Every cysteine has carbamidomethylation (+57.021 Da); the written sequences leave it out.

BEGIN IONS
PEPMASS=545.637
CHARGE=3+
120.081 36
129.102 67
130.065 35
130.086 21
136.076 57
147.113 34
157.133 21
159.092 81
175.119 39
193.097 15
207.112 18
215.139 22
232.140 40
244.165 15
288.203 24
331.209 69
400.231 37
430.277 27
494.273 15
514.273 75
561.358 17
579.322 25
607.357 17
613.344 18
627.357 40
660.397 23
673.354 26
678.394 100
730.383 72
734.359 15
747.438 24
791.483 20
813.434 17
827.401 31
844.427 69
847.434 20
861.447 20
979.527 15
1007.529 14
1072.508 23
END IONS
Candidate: VGHSLLAINGENVVGR 0.99
Share of listed intensity explained: 42%; Bond coverage: 9 of 15; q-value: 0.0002; Source protein: Trafficking protein particle complex subunit (NEMVEDRAFT_v1g234646, A7RYC9); Location: 58-73; Taxon: Nematostella vectensis; Observed mass: 1633.889 Da; Order not fixed by the main ion series: V1-L5, G10-N12
Peaks accounted for: b_7+ 678.394; y_7+ 730.383; y_3+ 331.209; y_8+ 844.427; a_2+ 129.102; y_2+ 232.140; y_1+ 175.119; y_8-NH3+ 827.401; y_4+ 430.277; b_8+ 791.483; b_6+ 607.357; b_5+ 494.273

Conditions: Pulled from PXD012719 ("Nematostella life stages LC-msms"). The sample was sourced from Nematostella vectensis. The proteins underwent trypsin digestion. Recorded on Q Exactive. Multiply charged fragments may be listed at their singly charged m/z, since the data were charge-deconvoluted.